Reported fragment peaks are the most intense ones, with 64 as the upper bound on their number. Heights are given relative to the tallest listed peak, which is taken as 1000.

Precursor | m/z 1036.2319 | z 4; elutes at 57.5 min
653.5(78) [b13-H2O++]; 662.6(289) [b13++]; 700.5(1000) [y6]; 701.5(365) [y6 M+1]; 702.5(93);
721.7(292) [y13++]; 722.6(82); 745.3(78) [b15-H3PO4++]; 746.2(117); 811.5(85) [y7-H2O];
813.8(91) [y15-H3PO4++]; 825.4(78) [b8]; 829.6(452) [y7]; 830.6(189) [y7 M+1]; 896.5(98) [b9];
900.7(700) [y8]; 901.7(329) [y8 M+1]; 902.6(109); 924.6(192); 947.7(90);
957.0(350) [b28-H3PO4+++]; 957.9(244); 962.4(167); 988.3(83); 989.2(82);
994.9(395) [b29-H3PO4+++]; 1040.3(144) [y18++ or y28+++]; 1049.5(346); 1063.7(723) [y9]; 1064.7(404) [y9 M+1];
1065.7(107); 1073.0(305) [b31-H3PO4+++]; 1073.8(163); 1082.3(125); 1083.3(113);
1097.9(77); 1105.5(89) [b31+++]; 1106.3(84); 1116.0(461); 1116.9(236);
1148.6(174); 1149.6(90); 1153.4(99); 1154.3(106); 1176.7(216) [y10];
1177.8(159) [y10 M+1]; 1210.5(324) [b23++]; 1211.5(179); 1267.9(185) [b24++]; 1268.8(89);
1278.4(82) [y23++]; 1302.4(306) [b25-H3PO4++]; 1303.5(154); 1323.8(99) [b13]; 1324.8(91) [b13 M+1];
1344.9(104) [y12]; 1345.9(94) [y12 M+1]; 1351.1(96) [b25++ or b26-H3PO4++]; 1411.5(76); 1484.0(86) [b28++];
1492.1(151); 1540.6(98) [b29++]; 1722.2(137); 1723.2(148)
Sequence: ADSHEGEVAEGKLPS(+79.97)PPGPQELLDS(+79.97)PPALYAEPLDSLR [85%]
Modifications: phosphorylation on S15 and phosphorylation on S25
Formula: C175H275N45O67P2
Intensity explained: 66%
Backbone bonds with an ion: 13 of 37
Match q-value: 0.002
Order not shown by the fragments: A1-V8, E10-L13, P14-S15, P16-L23, P27-A28, P33-R38

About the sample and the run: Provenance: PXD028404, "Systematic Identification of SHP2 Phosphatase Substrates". Material from Homo sapiens was analysed. Sample details: strain: HEK293 SHP2 knockout; material: cells; genotype: wild-type SHP2; treatment: EGF. Protease: trypsin. Acquisition: CID on LTQ Orbitrap Velos. Expect fragment mass errors of up to 0.5 m/z.